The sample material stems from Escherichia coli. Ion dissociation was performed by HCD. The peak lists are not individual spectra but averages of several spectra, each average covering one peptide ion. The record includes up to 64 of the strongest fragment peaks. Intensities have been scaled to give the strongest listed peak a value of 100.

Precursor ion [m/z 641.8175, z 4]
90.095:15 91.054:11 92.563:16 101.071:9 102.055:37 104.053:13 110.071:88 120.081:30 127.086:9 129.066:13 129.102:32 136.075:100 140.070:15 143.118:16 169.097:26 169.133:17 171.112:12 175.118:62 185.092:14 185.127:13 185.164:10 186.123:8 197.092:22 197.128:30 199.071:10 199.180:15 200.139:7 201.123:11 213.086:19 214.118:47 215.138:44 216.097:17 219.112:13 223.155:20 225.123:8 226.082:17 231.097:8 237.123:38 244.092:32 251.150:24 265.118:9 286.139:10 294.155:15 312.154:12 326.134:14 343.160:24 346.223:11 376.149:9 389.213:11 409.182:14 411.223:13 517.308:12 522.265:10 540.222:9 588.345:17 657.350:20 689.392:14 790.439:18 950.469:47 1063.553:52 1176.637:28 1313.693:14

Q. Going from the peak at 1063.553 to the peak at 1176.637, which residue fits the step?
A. Observed 113.084, residue mass 113.084, matched to leucine or isoleucine (L/I).

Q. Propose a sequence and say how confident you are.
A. VNEIETYMDGVHLIC[Carbamidomethyl]TTAKVDR
How sure: almost certain, 99%

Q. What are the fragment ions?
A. y1 +R at 175.118, y3 +VD at 389.213, y4 +K at 517.308, y5 +A at 588.345, y6 +T at 689.392, y7 +T at 790.439, y8 +C[Carbamidomethyl] at 950.469, y9 +I at 1063.553, y10 +L at 1176.637, y11 +H at 1313.693, y11^2 at 657.350, b2 +VN at 214.118, b3 +E at 343.160, b2-17 at 197.092, b3-17 at 326.134, a2 at 186.123, int(AK) at 200.139, int(ET-18) at 213.086, int(NE-28) at 216.097, int(HL-28) at 223.155, int(NE-18) at 226.082, int(ET) at 231.097, int(TY-28) at 237.123, int(NE) at 244.092, int(HL) at 251.150, int(TY) at 265.118, int(GVH) at 294.155, int(DGVH) at 409.182, imm. E at 102.055, imm. M at 104.053, imm. H at 110.071, imm. Y at 136.075